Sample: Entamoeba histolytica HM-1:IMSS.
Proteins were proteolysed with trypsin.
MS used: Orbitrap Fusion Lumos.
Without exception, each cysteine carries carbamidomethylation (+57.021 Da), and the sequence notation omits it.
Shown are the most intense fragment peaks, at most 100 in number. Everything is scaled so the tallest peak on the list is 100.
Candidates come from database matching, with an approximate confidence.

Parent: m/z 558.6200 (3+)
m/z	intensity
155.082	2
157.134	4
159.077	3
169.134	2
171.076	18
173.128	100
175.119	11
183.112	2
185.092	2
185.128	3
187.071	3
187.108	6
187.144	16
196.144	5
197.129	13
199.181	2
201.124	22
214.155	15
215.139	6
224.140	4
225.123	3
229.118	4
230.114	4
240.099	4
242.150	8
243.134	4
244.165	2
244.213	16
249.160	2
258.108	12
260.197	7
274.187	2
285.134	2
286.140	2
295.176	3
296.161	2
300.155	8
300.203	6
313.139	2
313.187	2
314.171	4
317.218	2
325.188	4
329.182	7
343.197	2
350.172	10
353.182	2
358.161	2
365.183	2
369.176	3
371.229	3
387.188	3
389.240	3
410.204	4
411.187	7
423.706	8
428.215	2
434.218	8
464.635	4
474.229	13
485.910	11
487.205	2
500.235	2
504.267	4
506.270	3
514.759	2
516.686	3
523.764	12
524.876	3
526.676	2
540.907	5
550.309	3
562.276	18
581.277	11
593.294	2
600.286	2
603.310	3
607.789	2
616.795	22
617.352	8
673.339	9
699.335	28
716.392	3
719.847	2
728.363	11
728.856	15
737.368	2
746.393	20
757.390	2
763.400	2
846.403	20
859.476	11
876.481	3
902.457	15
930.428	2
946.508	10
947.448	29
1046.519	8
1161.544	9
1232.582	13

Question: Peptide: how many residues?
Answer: Peptide length = 14 residues.

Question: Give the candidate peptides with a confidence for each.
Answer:
#1 SIQLADVTFHQCVR (0.99)

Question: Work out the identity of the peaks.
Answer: y1 175.119, y2 274.187, y3 434.218, y4 562.276, y5 699.335, y5++ 350.172, y6 846.403, y6++ 423.706, y7 947.448, y7++ 474.229, y8 1046.519, y8++ 523.764, y9 1161.544, y9++ 581.277, y10 1232.582, y10++ 616.795, y11++ 673.339, y12++ 737.368, b2 201.124, b3 329.182, y7-NH3 930.428, y8-H2O++ 514.759, y10-H2O++ 607.789, y12-H2O++ 728.363, y12-NH3++ 728.856, b2-H2O 183.112, a2 173.128, int LA-CO 157.134, int AD-CO 159.077, int LA 185.128, int AD 187.071, int IQ-CO 214.155, int IQ 242.150, int FH 285.134, int ADV 286.140, int LAD 300.155, int QLA 313.187, int ADVT 387.188, int QLAD 428.215